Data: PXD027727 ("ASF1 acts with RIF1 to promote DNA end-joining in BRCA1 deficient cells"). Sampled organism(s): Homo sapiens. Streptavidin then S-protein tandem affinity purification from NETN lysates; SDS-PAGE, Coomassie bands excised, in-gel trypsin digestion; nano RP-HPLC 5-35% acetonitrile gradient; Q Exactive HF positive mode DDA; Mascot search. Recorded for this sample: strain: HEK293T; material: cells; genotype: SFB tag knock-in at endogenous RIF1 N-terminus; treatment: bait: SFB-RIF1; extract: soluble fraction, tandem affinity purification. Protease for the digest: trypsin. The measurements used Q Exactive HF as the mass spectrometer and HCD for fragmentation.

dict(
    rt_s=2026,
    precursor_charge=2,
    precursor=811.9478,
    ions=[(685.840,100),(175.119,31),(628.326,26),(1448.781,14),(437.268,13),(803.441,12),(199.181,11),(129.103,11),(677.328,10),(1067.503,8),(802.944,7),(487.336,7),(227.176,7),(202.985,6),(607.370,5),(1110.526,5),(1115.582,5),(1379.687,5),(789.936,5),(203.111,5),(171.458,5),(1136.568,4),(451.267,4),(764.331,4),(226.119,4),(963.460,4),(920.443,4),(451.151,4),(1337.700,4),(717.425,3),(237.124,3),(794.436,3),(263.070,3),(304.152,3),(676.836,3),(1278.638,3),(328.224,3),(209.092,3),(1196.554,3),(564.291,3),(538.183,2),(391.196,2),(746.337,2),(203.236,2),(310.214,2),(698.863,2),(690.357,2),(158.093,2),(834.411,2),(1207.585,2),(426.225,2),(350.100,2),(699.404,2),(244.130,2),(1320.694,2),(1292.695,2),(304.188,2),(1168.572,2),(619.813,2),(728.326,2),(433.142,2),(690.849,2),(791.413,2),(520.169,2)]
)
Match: LITYGSDRTEALKR
ID confidence: very high, 99%
Modified residues: none; Calculated monoisotopic mass: 1621.8788 Da; Intensity explained: 34%; Backbone bonds with an ion: 8 of 13; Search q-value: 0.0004; From protein: Propionyl-CoA carboxylase alpha chain, mitochondrial (PCCA, P05165); Position in protein: 452-465; Organism: Homo sapiens; Measured neutral mass: 1621.881 Da; Order not fixed by the main ion series: Y4-D7, T9-E10
Fragment matches:
- 175.119: y1
- 487.336: y4
- 717.425: y6
- 437.268: y7^2+
- 698.863: y12^2+
- 227.176: b2
- 328.224: b3
- 1136.568: b10
- 1207.585: b11
- 1320.694: b12
- 1448.781: b13
- 158.093: y1-NH3
- 1115.582: y10-NH3
- 1278.638: y11-NH3
- 1379.687: y12-NH3
- 690.357: y12-NH3^2+
- 310.214: b3-H2O
- 199.181: a2
- 1292.695: a12
- 802.944: parent-H2O^2+
- 803.441: parent-NH3^2+